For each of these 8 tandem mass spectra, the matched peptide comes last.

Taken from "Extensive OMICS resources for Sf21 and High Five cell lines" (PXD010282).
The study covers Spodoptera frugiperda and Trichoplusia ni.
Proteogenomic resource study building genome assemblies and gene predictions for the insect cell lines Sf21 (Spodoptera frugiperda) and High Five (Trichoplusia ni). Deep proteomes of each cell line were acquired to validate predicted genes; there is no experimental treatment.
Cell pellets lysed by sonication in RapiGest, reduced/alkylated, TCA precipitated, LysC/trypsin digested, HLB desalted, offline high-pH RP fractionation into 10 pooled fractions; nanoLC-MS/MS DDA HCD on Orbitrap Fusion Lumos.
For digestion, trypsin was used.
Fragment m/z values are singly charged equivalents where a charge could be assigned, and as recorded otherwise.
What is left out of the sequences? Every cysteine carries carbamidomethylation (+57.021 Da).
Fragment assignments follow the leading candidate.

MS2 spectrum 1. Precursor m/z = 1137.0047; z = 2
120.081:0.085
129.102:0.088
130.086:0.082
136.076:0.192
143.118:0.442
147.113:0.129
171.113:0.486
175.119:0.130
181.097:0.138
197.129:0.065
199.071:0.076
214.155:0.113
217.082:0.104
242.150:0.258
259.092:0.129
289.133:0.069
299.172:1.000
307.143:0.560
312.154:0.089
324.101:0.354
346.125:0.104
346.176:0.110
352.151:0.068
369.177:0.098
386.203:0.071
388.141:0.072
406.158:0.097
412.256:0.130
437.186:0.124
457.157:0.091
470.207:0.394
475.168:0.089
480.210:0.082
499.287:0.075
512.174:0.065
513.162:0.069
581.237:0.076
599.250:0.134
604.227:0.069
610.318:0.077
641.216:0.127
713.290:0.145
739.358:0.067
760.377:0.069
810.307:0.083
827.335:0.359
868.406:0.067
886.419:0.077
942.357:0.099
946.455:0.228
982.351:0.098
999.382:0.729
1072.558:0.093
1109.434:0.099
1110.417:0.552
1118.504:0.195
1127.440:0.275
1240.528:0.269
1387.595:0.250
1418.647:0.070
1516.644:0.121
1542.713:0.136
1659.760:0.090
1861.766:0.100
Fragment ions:
- 299.17: b3+
- 999.38: y8+
- 307.14: y2+
- 1110.42: y9-NH3+
- 171.11: b2+
- 143.12: a2+
- 470.21: y3+
- 827.34: y6+
- 324.10: internal YC
- 1127.44: y9+
- 1240.53: y10+
- 242.15: internal LQ
- 1387.60: y11+
- 136.08: Imm-Y
- 713.29: y5+
- 1542.71: b14-H2O+
- 599.25: y4+
- 412.26: b4+
- 259.09: internal EE
- 147.11: y1+
- 1516.64: y12+
- 214.16: internal LQ-CO
- 217.08: internal SE
- 346.13: internal SEE
- 1861.77: y15+
- 942.36: y7+
- 1109.43: y9-H2O+
- 982.35: y8-NH3+
- 406.16: internal EEF
- 475.17: internal SEEE
- 129.10: y1-H2O+
- 120.08: Imm-F
- 810.31: y6-NH3+
- 130.09: y1-NH3+
- 886.42: b8+
- 610.32: b6-H2O+
- 199.07: internal SE-H2O
- 581.24: y4-H2O+
- 499.29: b5+
- 289.13: y2-H2O+
- 739.36: b7-H2O+
- 868.41: b8-H2O+
Peptide: GLQLSEEEFIQGDNNEYCK
Estimated probability: 0.99
Modifications: only the fixed ones; Elemental formula: C96H145N25O37S; Precursor mass error: -0.2 ppm; Order taken from the database: G1-L2

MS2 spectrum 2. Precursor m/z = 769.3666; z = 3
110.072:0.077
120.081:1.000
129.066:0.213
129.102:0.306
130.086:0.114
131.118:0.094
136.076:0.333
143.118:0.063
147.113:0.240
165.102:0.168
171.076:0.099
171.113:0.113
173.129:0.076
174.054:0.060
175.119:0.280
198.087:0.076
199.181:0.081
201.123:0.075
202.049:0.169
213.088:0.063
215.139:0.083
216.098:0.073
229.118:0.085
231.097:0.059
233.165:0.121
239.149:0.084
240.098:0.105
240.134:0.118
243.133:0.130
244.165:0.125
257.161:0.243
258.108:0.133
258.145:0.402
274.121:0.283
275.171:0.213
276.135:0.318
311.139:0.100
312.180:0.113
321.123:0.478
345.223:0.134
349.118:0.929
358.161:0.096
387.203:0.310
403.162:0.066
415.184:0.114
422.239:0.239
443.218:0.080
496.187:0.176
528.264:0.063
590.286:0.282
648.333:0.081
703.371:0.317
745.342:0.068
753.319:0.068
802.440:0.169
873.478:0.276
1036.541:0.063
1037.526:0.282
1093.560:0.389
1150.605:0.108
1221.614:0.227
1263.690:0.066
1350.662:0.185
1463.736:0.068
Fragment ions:
- 120.08: Imm-F
- 1093.56: y9+
- 136.08: Imm-Y
- 703.37: y5+
- 590.29: y4+
- 175.12: y1+
- 873.48: y7+
- 1221.61: y10+
- 129.07: b2+
- 1350.66: y11+
- 802.44: y6+
- 312.18: y2+
- 443.22: y3+
- 110.07: Imm-H
- 198.09: b3-H2O+
- 216.10: b3+
- 1463.74: y12+
- 1036.54: y8+
Peptide: GASSTEYFLEQGYAVIFMHR
Estimated probability: 0.99
Modifications: none; Elemental formula: C105H152N26O31S; Precursor mass error: -2.5 ppm; From protein: Phosphopantothenate--cysteine ligase (LOC118269761, A0A2H1WU78); Residues: 69-88; Order taken from the database: G1-A2, S4-F8

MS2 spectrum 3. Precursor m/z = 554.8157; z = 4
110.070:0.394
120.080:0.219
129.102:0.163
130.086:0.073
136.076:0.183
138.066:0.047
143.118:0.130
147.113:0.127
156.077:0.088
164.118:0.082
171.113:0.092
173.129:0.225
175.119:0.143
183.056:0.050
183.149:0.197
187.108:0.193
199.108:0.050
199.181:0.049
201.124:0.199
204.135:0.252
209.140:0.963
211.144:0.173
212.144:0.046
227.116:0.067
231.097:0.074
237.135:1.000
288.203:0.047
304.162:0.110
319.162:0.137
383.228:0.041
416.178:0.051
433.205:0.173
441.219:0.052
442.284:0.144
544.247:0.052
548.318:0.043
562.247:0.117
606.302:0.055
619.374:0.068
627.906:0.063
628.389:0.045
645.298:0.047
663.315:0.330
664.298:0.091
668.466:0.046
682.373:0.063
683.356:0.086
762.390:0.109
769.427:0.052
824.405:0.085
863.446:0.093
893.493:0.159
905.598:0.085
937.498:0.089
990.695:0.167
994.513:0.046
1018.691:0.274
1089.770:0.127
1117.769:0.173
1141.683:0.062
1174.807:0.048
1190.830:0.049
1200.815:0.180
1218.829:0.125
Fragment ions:
- 237.14: b2+
- 209.14: a2+
- 110.07: Imm-H
- 204.14: y2+
- 173.13: internal VT-CO
- 201.12: internal VT
- 187.11: y2-NH3+
- 433.21: y4+
- 129.10: y1-H2O+
- 319.16: y3+
- 143.12: internal AV-CO
- 147.11: y1+
- 562.25: y5+
- 171.11: internal AV
- 231.10: internal TE
- 130.09: y1-NH3+
- 619.37: b12-NH3++
- 1141.68: b11+
- 416.18: y4-NH3+
- 199.11: internal PT
- 548.32: b5+
- 383.23: internal PTLA
Peptide: HVPTLAVLRPGIVTVTENDGK
Estimated probability: 0.90
Modifications: none; Elemental formula: C98H166N28O30; Precursor mass error: +0.6 ppm; From protein: F-ATPase delta subunit (LOC118265206, A0A2H1VA11); Residues: 65-85; Order taken from the database: H1-V2, P3-L5, A6-G11, I12-T16

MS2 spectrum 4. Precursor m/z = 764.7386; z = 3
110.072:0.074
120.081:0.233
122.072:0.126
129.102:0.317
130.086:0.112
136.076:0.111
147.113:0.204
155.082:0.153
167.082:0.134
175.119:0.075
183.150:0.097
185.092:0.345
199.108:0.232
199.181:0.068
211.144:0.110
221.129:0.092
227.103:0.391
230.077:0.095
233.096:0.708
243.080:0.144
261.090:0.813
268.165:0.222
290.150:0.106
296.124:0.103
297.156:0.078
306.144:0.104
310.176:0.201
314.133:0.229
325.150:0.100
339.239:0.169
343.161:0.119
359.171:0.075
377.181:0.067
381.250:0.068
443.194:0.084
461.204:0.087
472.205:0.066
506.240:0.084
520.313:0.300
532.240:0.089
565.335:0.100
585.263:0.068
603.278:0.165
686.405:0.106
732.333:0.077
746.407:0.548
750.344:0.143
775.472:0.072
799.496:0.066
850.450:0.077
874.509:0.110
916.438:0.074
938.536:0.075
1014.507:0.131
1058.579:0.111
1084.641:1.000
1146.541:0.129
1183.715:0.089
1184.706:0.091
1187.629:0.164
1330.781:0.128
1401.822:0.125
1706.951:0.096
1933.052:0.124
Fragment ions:
- 1084.64: y9+
- 261.09: b2+
- 233.10: a2+
- 746.41: y6+
- 227.10: internal PE
- 129.10: y1-H2O+
- 520.31: y4+
- 120.08: Imm-F
- 199.11: internal PE-CO
- 314.13: internal PES
- 147.11: y1+
- 310.18: y2+
- 339.24: internal PLK
- 603.28: internal PESFAA
- 243.08: b2-H2O+
- 1330.78: y11+
- 1401.82: y12+
- 1933.05: y17+
- 130.09: y1-NH3+
- 136.08: Imm-Y
- 874.51: y7+
- 211.14: internal PL
- 290.15: internal FAA
- 306.14: internal SFA
- 296.12: internal PES-H2O
- 565.34: internal PLKPE
- 183.15: internal PL-CO
- 1706.95: y15+
- 532.24: internal PESFA
- 1183.72: y10+
- 461.20: internal PESF
- 377.18: internal SFAA
Peptide: EMVPESFAAFVPLKPEPIYK
Estimated probability: 0.99
Modifications: none; Elemental formula: C110H166N22O29S; Precursor mass error: +1.2 ppm; Order taken from the database: E1-M2, P4-E5, S6-A8, P12-L13, P15-E16, P17-I18

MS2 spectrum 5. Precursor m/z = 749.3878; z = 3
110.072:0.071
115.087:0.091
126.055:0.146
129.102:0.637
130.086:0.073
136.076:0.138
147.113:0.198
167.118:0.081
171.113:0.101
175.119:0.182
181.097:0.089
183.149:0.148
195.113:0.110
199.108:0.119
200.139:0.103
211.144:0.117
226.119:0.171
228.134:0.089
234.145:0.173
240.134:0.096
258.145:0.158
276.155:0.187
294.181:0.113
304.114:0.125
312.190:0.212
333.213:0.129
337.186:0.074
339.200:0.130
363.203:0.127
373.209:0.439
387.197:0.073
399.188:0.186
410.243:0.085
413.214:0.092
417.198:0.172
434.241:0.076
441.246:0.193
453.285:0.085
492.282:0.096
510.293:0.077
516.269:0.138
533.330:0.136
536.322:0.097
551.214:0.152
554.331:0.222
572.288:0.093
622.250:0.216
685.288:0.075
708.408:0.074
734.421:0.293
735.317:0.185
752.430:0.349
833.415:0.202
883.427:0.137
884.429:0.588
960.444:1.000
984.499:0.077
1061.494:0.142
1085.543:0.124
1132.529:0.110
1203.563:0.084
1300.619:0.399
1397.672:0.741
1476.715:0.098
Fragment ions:
- 960.44: y8+
- 1397.67: y13+
- 129.10: y1-H2O+
- 1300.62: y12+
- 752.43: b8+
- 734.42: b8-H2O+
- 554.33: b6+
- 622.25: y5+
- 312.19: internal PIT
- 147.11: y1+
- 276.16: y2+
- 226.12: b3-NH3+
- 258.15: y2-H2O+
- 551.21: y4+
- 183.15: internal PI-CO
- 1061.49: y9+
- 339.20: internal PQL
- 363.20: internal PPPA
- 199.11: internal TP
- 211.14: internal PI
- 294.18: internal PIT-H2O
- 195.11: internal PP
- 1132.53: y10+
- 171.11: internal TP-CO
- 1476.72: y14-H2O+
- 536.32: b6-H2O+
- 240.13: internal PAA
- 181.10: internal TP-H2O
- 453.29: b5+
- 410.24: internal PQLA
- 1203.56: y11+
- 167.12: internal PP-CO
- 510.29: internal PITPT
- 434.24: internal PPPAA
- 337.19: internal PPAA
- 130.09: y1-NH3+
Peptide: GGKPITPTPPPAATPQLACDEK
Estimated probability: 0.99
Modifications: only the fixed ones; Elemental formula: C98H160N26O32S; Precursor mass error: +0.1 ppm; From protein: Uncharacterized protein LOC118266868 (LOC118266868, A0A9R0EI77); Residues: 219-240; Order taken from the database: G1-I5, P7-T8, P15-L17, C19-D20

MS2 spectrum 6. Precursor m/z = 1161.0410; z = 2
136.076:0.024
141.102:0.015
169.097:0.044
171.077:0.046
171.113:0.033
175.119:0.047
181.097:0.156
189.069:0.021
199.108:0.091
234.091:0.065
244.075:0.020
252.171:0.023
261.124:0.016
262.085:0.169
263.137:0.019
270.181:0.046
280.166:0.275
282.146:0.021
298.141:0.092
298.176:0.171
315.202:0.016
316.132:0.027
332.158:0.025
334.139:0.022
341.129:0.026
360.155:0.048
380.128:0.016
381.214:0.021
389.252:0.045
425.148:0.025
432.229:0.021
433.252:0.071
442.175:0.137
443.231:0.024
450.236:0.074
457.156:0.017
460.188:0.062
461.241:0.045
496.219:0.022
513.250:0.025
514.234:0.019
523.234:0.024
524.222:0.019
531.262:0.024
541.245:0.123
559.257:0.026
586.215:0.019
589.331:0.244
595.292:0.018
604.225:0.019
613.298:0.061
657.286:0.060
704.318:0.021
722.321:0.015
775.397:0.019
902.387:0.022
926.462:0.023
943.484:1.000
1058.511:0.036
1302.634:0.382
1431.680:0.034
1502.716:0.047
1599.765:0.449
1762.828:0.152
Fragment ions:
- 943.48: y9+
- 1599.77: y15+
- 1302.63: y12+
- 280.17: internal PTV-H2O
- 589.33: y5+
- 298.18: internal PTV
- 262.09: b2+
- 181.10: internal TP-H2O
- 1762.83: y16+
- 442.18: b4-H2O+
- 541.25: b5-H2O+
- 298.14: internal PAE
- 199.11: internal TP
- 234.09: a2+
- 460.19: b4+
- 657.29: internal PAEPFD
- 360.16: internal PFD
- 1502.72: y14+
- 175.12: y1+
- 389.25: y3+
- 461.24: internal PTVY
- 169.10: internal PA
- 1058.51: y10+
- 1431.68: y13+
- 171.11: internal TP-CO
- 559.26: b5+
- 341.13: b3-H2O+
- 332.16: internal YPA
- 136.08: Imm-Y
- 531.26: a5+
- 926.46: y9-NH3+
- 244.08: b2-H2O+
- 775.40: y7+
- 261.12: internal YP
- 722.32: b6+
- 141.10: internal PA-CO
Peptide: CTPTVYPAEPFDPAADAETLR
Estimated probability: 0.99
Modifications: only the fixed ones; Elemental formula: C102H153N25O35S; Precursor mass error: -0.3 ppm; Order taken from the database: C1-T2, P3-T4, P10-F11, P13-A14, A15-D16, A17-E18, T19-L20

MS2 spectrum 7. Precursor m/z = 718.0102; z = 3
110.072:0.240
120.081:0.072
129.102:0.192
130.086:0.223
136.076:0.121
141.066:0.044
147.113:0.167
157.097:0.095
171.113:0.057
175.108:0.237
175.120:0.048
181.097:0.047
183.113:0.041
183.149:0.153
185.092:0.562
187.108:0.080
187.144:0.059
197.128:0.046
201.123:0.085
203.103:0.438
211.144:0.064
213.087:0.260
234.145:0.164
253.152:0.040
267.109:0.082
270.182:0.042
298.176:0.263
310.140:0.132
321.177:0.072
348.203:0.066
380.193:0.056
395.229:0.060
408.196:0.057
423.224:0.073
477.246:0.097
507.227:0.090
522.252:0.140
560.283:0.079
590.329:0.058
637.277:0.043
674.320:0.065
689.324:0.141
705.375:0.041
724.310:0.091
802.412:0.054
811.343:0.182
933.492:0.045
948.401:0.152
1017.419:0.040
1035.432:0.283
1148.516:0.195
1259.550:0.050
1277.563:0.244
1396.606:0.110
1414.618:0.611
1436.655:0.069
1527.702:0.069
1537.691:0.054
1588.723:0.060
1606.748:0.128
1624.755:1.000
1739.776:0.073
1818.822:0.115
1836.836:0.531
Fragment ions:
- 1624.76: y15+
- 1414.62: y13+
- 185.09: b2-H2O+
- 1836.84: y17+
- 203.10: b2+
- 1035.43: y10+
- 298.18: b3-H2O+
- 213.09: internal PD
- 1277.56: y12+
- 110.07: Imm-H
- 175.11: a2+
- 130.09: y1-NH3+
- 1148.52: y11+
- 129.10: y1-H2O+
- 811.34: y8+
- 147.11: y1+
- 234.15: y2+
- 183.15: internal IP-CO
- 948.40: y9+
- 689.32: internal PDPIHE
- 522.25: y5+
- 310.14: y6-H2O++
- 1606.75: y15-H2O+
- 1818.82: y17-H2O+
- 1396.61: y13-H2O+
- 477.25: internal PIHE
- 724.31: y7+
- 201.12: internal IS
- 267.11: internal HE
- 560.28: internal PDPIH
- 1739.78: y16+
- 423.22: internal IPDP
- 321.18: y3+
- 1527.70: y14+
- 348.20: internal PIH
- 211.14: internal IP
- 395.23: b4-H2O+
- 590.33: internal PIHEI
- 380.19: internal IHE
- 1259.55: y12-H2O+
- 637.28: y6+
- 183.11: internal IS-H2O
- 1017.42: y10-H2O+
Peptide: TTIPDPIHEISHSSDNSSSK
Estimated probability: 0.99
Modifications: none; Elemental formula: C89H142N26O36; Precursor mass error: +0.4 ppm; Order taken from the database: N16-S17

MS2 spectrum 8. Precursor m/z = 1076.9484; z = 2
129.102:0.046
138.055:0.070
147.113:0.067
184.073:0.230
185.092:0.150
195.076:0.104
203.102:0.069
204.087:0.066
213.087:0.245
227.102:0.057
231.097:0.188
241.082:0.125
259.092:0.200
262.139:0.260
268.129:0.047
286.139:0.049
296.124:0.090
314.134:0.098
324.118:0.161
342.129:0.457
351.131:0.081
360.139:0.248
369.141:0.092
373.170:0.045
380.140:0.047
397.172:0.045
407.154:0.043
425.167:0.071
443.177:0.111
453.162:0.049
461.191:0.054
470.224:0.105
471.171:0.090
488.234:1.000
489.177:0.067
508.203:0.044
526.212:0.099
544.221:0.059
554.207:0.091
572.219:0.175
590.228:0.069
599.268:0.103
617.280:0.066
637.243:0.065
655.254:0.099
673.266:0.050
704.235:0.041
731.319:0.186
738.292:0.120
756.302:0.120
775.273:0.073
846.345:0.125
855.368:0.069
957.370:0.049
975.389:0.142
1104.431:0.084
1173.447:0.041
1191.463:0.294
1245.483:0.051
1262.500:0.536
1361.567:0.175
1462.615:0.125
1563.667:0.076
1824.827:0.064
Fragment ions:
- 488.23: y4+
- 1262.50: y11+
- 342.13: b3-H2O+
- 1191.46: y10+
- 262.14: y2+
- 360.14: b3+
- 213.09: b2-H2O+
- 259.09: internal EE
- 231.10: b2+
- 731.32: y6+
- 1361.57: y12+
- 572.22: b5-H2O+
- 975.39: y8+
- 846.35: y7+
- 241.08: internal EE-H2O
- 1462.62: y13+
- 470.22: y4-H2O+
- 599.27: y5-H2O+
- 471.17: b4-H2O+
- 1104.43: y9+
- 1563.67: y14+
- 590.23: b5+
- 203.10: a2+
- 489.18: b4+
- 147.11: y1+
- 617.28: y5+
- 227.10: internal EP
- 1245.48: y11-NH3+
- 673.27: b6-H2O+
- 957.37: y8-H2O+
- 129.10: y1-H2O+
- 373.17: y3-H2O+
- 1173.45: y10-H2O+
Peptide: ETEETTTVASEEDNEPEDK
Estimated probability: 0.99
Modifications: none; Elemental formula: C85H133N21O44; Precursor mass error: +0.3 ppm; From protein: Synaptic plasticity regulator PANTS (LOC118266817, A0A9R0D0Q3); Residues: 11-29; Order taken from the database: E1-T2, P16-E17